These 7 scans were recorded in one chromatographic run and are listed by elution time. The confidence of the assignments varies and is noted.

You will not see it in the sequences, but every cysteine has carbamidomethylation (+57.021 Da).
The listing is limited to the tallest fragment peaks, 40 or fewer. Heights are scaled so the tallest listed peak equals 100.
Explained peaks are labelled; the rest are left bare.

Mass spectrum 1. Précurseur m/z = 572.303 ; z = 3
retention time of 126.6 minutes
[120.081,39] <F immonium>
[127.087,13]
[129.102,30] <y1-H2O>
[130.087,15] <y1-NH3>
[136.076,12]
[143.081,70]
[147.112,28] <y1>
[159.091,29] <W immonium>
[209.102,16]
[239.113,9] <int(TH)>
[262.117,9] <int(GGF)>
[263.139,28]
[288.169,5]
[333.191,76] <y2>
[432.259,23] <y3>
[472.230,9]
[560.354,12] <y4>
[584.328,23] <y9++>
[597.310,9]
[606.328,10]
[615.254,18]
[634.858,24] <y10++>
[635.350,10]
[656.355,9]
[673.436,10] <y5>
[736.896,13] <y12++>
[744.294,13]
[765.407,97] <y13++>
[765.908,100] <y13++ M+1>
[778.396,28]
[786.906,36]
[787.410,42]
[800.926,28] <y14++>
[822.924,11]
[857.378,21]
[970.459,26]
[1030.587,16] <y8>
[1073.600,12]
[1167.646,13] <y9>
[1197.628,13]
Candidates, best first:
1. [+43.0058]-AAGGFTHDELLKVWK, probability 0.99
Calculated mass: 1713.8839 Da

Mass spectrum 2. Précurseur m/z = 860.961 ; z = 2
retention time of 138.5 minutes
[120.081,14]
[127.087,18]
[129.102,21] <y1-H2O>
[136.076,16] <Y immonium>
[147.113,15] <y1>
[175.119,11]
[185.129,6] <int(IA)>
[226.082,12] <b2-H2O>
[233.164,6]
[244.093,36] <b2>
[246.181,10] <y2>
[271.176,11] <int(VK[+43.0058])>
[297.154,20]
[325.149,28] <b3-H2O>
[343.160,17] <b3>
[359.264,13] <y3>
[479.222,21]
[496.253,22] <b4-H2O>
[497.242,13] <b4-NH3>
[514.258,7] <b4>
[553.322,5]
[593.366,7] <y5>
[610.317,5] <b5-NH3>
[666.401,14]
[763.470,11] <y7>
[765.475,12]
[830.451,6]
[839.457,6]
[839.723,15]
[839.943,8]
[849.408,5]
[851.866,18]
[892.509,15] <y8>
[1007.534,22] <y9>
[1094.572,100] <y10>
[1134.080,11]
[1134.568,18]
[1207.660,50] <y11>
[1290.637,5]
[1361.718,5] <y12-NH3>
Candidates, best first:
1. ENVK[+43.0058]ISDEGIAYLVK, probability 0.99
Calculated mass: 1719.9043 Da

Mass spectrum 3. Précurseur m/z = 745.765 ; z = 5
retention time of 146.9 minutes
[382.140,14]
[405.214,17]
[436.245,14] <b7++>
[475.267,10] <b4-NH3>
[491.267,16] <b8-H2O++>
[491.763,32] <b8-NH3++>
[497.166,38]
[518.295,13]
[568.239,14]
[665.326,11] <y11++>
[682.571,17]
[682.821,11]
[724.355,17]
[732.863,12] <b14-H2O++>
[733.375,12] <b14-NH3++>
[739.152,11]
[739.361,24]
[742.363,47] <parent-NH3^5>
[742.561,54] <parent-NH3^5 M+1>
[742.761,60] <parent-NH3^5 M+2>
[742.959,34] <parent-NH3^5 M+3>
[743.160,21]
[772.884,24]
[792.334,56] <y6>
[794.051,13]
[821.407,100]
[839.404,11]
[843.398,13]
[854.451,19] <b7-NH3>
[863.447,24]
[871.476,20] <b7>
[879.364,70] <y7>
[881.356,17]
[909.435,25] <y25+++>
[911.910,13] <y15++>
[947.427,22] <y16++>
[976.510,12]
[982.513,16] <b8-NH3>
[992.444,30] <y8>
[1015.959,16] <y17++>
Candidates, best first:
1. QLIHIEHQPNGGASVIHAYSNELSHLSPMEMER, probability 0.90
Calculated mass: 3723.7886 Da

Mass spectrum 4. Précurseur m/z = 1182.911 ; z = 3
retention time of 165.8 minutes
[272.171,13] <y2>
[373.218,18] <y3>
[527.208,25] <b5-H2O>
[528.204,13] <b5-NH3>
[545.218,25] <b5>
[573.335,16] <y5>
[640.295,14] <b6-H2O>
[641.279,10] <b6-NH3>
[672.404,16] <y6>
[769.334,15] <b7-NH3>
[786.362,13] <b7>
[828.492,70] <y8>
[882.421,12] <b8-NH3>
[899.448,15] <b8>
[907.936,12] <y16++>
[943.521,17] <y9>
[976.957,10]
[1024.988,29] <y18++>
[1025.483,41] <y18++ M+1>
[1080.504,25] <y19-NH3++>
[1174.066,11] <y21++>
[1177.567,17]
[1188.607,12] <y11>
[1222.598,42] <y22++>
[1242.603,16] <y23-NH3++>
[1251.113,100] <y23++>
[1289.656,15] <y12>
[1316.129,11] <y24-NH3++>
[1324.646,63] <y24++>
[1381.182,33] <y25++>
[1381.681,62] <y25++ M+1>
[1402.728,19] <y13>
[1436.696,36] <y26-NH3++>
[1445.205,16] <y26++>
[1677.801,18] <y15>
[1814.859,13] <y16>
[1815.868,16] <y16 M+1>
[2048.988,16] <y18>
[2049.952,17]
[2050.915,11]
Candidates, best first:
1. LDDNSIQLFGPGIQPHHCDLTNMDGVVTVTPR, probability 0.99
Calculated mass: 3545.7031 Da

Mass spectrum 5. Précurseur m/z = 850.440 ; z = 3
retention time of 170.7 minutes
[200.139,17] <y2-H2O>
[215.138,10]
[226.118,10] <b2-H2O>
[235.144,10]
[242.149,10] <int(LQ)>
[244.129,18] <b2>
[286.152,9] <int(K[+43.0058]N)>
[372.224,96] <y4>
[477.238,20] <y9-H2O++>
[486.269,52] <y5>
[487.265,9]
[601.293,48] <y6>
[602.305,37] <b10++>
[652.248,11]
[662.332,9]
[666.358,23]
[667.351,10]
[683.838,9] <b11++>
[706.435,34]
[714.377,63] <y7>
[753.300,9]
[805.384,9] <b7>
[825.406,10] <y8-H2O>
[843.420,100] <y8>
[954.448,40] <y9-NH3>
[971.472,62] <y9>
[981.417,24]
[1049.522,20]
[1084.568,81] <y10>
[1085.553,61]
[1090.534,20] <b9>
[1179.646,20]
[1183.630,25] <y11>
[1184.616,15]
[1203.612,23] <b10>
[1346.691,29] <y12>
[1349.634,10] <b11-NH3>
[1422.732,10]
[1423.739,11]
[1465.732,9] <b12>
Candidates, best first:
1. DKNSVNFK[+43.0058]NIYVLQELDNPGAK, probability 0.75
2. [+43.0058]-DKNSVNFKNIYVLQELDNPGAK, probability 0.20

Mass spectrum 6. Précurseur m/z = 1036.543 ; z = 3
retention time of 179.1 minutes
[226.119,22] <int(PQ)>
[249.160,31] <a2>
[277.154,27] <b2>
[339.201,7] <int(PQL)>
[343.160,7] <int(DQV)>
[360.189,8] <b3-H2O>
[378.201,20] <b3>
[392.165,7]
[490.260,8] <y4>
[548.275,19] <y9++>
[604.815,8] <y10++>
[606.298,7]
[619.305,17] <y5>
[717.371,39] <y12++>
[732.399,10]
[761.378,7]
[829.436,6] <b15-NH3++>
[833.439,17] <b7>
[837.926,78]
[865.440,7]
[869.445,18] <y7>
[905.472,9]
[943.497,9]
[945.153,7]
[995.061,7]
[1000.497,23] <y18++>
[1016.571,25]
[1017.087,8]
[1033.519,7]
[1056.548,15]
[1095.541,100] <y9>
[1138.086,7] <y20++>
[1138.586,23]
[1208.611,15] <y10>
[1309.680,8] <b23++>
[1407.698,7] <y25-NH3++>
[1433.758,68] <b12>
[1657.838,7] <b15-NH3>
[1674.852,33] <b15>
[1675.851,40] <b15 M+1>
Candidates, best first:
1. YLTLDQVFKPLDPGSPQLPEHLESQQK, probability 0.90
Calculated mass: 3106.5975 Da

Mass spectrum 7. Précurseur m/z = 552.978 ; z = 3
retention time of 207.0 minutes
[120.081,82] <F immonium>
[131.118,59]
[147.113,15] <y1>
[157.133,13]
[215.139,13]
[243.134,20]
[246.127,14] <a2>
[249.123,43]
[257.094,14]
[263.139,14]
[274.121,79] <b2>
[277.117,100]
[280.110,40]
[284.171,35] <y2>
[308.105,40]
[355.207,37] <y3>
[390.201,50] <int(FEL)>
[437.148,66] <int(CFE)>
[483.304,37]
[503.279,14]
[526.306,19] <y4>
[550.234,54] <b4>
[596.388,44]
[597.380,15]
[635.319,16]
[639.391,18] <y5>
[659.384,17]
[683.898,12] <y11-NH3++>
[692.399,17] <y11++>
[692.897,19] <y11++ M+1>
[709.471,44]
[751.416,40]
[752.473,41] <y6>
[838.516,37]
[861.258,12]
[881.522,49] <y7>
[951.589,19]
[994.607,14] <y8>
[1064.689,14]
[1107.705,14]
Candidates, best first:
1. ICFELLELLK[+43.0058]AHK, probability 0.50
2. [+43.0058]-ICFELLELLKAHK, probability 0.50

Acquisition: Species sampled: Homo sapiens. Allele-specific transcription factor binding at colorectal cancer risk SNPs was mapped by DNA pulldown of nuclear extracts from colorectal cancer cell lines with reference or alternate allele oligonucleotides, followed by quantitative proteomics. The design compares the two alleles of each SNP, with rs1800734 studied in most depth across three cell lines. Conditions of this sample: strain: LoVo. The protease used was trypsin. Dissociation method: HCD.